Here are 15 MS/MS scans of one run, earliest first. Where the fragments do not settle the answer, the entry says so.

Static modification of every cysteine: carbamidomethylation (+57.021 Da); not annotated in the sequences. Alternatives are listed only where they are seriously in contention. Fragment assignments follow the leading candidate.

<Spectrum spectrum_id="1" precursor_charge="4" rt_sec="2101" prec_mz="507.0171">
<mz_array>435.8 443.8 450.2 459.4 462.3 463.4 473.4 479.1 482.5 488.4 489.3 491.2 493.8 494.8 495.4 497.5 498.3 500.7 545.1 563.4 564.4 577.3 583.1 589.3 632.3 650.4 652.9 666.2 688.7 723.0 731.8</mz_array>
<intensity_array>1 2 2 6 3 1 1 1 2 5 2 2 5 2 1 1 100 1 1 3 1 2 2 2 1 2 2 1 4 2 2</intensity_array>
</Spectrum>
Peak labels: 462.3 [y4]; 563.4 [y5]; 652.9 [b11 2+]; 688.7 [b12 2+]; 463.4 [y4 isotope]; 564.4 [y5 isotope]
Candidate: IFVLHADHEQNASTSTVR - 0.90

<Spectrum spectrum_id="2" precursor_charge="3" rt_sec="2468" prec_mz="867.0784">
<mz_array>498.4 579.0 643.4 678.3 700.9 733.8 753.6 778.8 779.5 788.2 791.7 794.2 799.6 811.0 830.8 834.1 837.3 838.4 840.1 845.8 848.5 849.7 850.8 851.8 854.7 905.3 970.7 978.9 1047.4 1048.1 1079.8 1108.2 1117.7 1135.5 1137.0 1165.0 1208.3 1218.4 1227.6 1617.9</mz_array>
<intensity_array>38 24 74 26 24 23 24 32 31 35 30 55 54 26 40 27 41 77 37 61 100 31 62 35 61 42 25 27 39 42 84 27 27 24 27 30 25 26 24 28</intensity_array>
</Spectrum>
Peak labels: 643.4 [y5]; 905.3 [y7]; 1135.5 [y9]; 753.6 [y12 2+]; 837.3 [y14 2+]; 1079.8 [y18 2+]; 678.3 [b6]; 779.5 [b7]; 978.9 [b17 2+]; 1108.2 [b19-H2O 2+]
Candidate: GKQQHVTM(ox)PARDVDDDFFEYGK - 0.90

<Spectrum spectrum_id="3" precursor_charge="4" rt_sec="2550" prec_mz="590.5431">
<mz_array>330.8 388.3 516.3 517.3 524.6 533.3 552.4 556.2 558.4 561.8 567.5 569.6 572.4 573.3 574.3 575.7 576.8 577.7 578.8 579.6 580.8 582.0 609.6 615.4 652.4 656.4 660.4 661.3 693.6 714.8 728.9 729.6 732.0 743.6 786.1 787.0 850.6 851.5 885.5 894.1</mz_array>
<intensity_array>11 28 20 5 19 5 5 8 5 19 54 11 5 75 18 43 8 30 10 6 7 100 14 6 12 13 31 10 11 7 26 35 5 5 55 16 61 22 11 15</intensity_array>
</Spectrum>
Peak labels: 388.3 [y3]; 516.3 [y4]; 573.3 [y5]; 660.4 [y6]; 330.8 [y6 2+]; 569.6 [y10 2+]; 693.6 [b11 2+]; 728.9 [b12 2+]; 786.1 [b13 2+]; 524.6 [b13 3+]; 850.6 [b14 2+]; 567.5 [b14 3+]; 894.1 [b15 2+]; 615.4 [b16 3+]; 556.2 [y5-NH3]; 517.3 [y4 isotope]; 574.3 [y5 isotope]; 661.3 [y6 isotope]
Candidate: LSEAIRHWNDYANESGQNVR - 0.45; LSEALRHWNDYANESGQNVR - 0.45
Mass alone cannot separate the I and L versions.

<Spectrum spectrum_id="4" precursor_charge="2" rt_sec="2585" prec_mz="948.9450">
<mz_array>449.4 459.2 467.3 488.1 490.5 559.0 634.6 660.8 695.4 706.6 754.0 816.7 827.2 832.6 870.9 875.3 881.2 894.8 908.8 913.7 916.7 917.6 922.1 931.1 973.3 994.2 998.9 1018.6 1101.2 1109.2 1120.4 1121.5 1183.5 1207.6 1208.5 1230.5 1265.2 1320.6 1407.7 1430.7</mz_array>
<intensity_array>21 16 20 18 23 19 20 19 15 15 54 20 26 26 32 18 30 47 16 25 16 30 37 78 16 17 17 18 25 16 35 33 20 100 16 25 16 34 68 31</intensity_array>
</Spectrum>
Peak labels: 467.3 [y3]; 695.4 [y5]; 1120.4 [y8]; 1207.6 [y9]; 1320.6 [y10]; 660.8 [y10 2+]; 1407.7 [y11]; 754.0 [y12 2+]; 1430.7 [b12]; 1208.5 [y9 isotope]
Candidate: FNEVSLSHCQEVYER - 0.99

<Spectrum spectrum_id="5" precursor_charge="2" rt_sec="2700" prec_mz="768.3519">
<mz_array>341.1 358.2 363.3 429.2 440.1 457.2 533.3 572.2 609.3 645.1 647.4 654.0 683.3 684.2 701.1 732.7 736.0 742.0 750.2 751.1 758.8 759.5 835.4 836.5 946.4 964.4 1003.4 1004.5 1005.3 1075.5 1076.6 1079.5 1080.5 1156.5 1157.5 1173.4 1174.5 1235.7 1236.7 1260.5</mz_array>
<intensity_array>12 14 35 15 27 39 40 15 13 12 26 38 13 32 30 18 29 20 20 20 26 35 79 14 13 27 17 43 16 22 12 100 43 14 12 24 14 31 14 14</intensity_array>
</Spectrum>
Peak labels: 363.3 [y3]; 533.3 [y5]; 647.4 [y6]; 835.4 [y8]; 964.4 [y9]; 1079.5 [y10]; 1235.7 [y12]; 654.0 [y13 2+]; 358.2 [b4]; 457.2 [b5]; 572.2 [b6]; 1003.4 [b10]; 1173.4 [b12]; 1260.5 [b13]; 946.4 [y9-H2O]; 609.3 [y12-H2O 2+]; 341.1 [b4-NH3]; 440.1 [b5-NH3]; 683.3 [b7-H2O]; 684.2 [b7-NH3]; 1156.5 [b12-NH3]; 429.2 [a5]; 759.5 [precursor-H2O 2+]; 836.5 [y8 isotope]; 1080.5 [y10 isotope]; 1157.5 [b12-NH3 isotope]; 1174.5 [b12 isotope]; 1236.7 [y12 isotope]
Candidate: DNAGVDEGMNGLSTR - 0.99

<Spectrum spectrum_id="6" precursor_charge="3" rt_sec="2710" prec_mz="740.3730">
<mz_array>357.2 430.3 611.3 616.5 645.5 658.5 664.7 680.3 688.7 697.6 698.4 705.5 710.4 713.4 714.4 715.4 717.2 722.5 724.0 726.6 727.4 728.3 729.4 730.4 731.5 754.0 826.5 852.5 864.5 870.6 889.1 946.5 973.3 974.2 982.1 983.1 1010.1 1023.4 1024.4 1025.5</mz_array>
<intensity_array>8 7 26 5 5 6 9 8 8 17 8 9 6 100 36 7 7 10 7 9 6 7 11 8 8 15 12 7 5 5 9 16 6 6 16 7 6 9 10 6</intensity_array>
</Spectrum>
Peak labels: 430.3 [y4]; 713.4 [y7]; 357.2 [y7 2+]; 826.5 [y8]; 1010.1 [y18 2+]; 889.1 [b8]; 697.6 [b12 2+]; 754.0 [b13 2+]; 1023.4 [b19 2+]; 688.7 [b12-H2O 2+ or b12-NH3 2+]; 714.4 [y7 isotope]
Candidate: AEEYGSHDKTFQIPADGVVR - 0.90

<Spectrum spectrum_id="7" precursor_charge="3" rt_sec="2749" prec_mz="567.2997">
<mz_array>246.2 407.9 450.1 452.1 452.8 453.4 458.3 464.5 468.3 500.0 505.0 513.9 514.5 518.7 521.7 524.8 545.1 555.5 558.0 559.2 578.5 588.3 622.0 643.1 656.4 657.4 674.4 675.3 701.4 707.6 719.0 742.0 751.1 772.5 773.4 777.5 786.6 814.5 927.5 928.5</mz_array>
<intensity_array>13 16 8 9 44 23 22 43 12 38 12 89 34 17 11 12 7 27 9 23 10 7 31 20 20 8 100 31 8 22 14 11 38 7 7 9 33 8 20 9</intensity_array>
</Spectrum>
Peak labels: 246.2 [y2]; 458.3 [y4]; 559.2 [y5]; 674.4 [y6]; 773.4 [y7]; 521.7 [y9 2+]; 578.5 [y10 2+]; 643.1 [y11 2+]; 707.6 [y12 2+]; 751.1 [y13 2+]; 786.6 [y14 2+]; 524.8 [y14 3+]; 545.1 [b6]; 814.5 [b8]; 407.9 [b8 2+]; 927.5 [b9]; 464.5 [b9 2+]; 513.9 [b10 2+]; 622.0 [b12 2+]; 656.4 [y6-H2O]; 742.0 [y13-H2O 2+]; 777.5 [y14-H2O 2+]; 505.0 [b10-H2O 2+]; 719.0 [b14-H2O 2+]; 657.4 [y6-H2O isotope]; 675.3 [y6 isotope]; 928.5 [b9 isotope]
Candidate: GAASEELRLVDTPDAR - 0.99

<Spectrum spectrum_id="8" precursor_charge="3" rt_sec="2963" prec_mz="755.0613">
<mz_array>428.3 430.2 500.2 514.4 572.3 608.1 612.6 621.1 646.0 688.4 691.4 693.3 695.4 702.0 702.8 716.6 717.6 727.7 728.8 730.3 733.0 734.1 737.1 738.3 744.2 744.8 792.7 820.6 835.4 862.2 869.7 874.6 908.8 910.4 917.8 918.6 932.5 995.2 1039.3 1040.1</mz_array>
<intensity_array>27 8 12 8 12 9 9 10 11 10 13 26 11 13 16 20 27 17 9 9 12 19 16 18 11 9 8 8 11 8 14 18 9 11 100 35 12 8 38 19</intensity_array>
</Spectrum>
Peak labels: 428.3 [y4]; 688.4 [y6]; 874.6 [y8]; 917.8 [y17 2+]; 1039.3 [y19 2+]; 693.3 [y19 3+]; 430.2 [b4]; 646.0 [b12 2+]; 695.4 [b13 2+]; 862.2 [b16 2+]
Candidate: SVDQPVQTGYKSVDAM(ox)IPVGR - 0.90

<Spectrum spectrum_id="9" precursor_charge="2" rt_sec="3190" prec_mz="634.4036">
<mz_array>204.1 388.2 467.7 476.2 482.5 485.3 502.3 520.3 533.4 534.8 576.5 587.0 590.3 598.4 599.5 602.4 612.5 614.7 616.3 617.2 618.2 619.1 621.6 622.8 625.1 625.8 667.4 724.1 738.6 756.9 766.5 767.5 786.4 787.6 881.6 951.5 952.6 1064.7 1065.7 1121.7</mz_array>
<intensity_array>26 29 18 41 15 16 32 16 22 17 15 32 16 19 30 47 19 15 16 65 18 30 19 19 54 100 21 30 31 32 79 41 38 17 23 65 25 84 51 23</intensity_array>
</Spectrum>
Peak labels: 204.1 [y2]; 388.2 [y4]; 502.3 [y5]; 667.4 [b6]; 766.5 [b7]; 951.5 [b9]; 1064.7 [b10]; 1121.7 [b11]; 485.3 [y5-NH3]; 625.8 [precursor-H2O 2+]; 767.5 [b7 isotope]; 952.6 [b9 isotope]; 1065.7 [b10 isotope]
Candidate: GRLNLLVNALGK - 0.99

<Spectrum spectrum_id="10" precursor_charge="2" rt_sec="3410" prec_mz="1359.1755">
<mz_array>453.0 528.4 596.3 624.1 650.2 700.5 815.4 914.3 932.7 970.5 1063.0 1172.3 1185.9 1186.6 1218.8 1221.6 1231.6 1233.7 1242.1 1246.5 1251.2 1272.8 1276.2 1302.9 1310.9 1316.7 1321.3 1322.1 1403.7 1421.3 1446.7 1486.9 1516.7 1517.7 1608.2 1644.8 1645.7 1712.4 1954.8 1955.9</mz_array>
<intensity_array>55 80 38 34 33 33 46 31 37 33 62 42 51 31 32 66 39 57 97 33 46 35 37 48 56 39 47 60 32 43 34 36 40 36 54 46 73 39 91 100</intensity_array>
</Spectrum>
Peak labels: 1185.9 [y11]; 1316.7 [y12]; 1516.7 [y14]; 1644.8 [y16]; 1954.8 [y20]; 1272.8 [b17]; 1517.7 [y14 isotope]; 1955.9 [y20 isotope]
Candidate: AGGAPAGLPAPAAAGAAEMGSPVGNDQQQR - 0.60; anything else - 0.40

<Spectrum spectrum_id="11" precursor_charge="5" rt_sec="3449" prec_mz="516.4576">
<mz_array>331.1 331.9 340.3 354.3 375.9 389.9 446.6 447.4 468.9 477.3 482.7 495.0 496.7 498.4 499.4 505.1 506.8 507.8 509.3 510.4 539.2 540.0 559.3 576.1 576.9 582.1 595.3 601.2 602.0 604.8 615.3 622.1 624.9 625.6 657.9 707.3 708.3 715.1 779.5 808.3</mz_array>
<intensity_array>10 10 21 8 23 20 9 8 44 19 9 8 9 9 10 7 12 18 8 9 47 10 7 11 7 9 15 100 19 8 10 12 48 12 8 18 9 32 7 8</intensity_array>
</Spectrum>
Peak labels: 715.1 [y11 2+]; 808.3 [y13 2+]; 539.2 [y13 3+]; 601.2 [y15 3+]; 624.9 [y16 3+]; 657.9 [y17 3+]; 707.3 [b6]; 354.3 [b6 2+]; 389.9 [b7 2+]; 482.7 [b9 2+]; 615.3 [y5-H2O]; 576.1 [b11 2+ or y14-H2O 3+]; 708.3 [b6 isotope]
Candidate: YGHYSVAGESVWDHPFLWGSKR - 0.99

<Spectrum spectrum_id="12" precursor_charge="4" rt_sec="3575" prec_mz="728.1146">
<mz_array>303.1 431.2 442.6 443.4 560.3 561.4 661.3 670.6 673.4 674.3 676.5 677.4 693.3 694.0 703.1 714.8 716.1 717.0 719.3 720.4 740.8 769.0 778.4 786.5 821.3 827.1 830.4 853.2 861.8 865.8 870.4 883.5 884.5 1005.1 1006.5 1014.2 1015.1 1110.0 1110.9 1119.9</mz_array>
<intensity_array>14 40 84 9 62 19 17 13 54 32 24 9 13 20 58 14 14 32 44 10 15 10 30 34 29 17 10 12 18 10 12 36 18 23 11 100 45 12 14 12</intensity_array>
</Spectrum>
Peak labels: 303.1 [y3]; 431.2 [y4]; 560.3 [y5]; 673.4 [y6]; 786.5 [y7]; 883.5 [y8]; 861.8 [b14 2+]; 1014.2 [b17 2+]; 676.5 [b17 3+]; 1005.1 [b17-H2O 2+]; 1110.0 [b19-H2O 2+]; 561.4 [y5 isotope]; 884.5 [y8 isotope]
Candidate: GDYPREYQALYHNNFGTPLLEQGAR - 0.90

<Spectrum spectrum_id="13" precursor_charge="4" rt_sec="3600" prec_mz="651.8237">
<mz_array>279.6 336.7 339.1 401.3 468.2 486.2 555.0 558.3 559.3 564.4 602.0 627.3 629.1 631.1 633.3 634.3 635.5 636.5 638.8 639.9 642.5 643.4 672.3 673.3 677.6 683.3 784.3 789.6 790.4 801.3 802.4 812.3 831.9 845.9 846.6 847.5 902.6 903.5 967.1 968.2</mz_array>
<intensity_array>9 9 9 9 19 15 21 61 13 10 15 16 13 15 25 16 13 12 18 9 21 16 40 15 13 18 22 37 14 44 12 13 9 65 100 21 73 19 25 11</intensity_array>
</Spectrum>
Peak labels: 558.3 [y5]; 672.3 [y6]; 336.7 [y6 2+]; 801.3 [y7]; 401.3 [b4]; 789.6 [b14 2+]; 845.9 [b15 2+]; 902.6 [b16 2+]; 967.1 [b17 2+]; 683.3 [b18 3+]; 784.3 [y7-NH3]; 559.3 [y5 isotope]; 673.3 [y6 isotope]; 802.4 [y7 isotope]
Candidate: TAVEQEMGKHFGDFLLENPNEAK - 0.90

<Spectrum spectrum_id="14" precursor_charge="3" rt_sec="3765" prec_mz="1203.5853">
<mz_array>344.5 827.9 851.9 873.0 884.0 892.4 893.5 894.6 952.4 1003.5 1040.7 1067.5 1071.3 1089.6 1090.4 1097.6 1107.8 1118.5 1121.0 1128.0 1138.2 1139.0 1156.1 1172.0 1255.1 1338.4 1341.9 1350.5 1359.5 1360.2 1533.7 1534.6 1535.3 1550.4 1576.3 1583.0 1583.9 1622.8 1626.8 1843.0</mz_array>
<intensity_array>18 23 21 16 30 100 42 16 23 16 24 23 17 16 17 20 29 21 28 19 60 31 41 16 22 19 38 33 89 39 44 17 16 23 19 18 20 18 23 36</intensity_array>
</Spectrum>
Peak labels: 892.4 [y8]; 1843.0 [y16]; 1341.9 [y24 2+]; 1533.7 [y27 2+]; 1040.7 [b10]; 1097.6 [b11]; 884.0 [b17 2+]; 1138.2 [b21 2+]; 1359.5 [b25 2+]; 1550.4 [b29 2+]; 1003.5 [y9-NH3]; 1121.0 [y20-H2O 2+]; 1622.8 [b30-H2O 2+]; 1350.5 [b13 or b25-H2O 2+]; 893.5 [y8 isotope]
Candidate: GAALMVCSHLGRPTEGEYSEENSLQPVADYLSK - 0.90

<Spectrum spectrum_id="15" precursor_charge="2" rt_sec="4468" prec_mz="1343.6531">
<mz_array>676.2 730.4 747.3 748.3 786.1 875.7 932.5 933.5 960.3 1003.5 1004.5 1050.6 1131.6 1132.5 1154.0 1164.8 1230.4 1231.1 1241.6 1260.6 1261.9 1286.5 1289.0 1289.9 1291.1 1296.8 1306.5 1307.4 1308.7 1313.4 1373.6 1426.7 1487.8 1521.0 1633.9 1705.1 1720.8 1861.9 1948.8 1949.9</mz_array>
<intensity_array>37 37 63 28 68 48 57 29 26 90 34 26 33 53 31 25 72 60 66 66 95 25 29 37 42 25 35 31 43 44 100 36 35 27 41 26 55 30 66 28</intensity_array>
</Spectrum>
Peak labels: 676.2 [y6]; 747.3 [y7]; 875.7 [y9]; 932.5 [y10]; 1003.5 [y11]; 1131.6 [y12]; 1260.6 [y13]; 1373.6 [y14]; 1633.9 [y16]; 1720.8 [y17]; 1948.8 [y19]; 1132.5 [y22 2+]; 1313.4 [b11]; 1426.7 [b12]; 748.3 [y7 isotope]; 933.5 [y10 isotope]; 1004.5 [y11 isotope]; 1949.9 [y19 isotope]
Candidate: LM(ox)YEANPMSFIIEQAGGAATNGTQR - 0.85; LMYEANPM(ox)SFIIEQAGGAATNGTQR - 0.05
These differ only in where the modification sits.

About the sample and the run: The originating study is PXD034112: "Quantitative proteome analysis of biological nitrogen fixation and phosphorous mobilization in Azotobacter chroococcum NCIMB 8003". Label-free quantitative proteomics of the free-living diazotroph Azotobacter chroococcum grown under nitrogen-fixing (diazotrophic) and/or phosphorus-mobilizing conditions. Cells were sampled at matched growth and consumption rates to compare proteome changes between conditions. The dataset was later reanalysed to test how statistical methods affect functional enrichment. Sample conditions: organism: Azotobacter chroococcum; strain: NCIMB 8003; material: cells. Cleavage enzyme: trypsin. MS2 spectra: CID, acquired on Orbitrap Fusion. Fragment masses are of low resolution, good to about 0.5 m/z.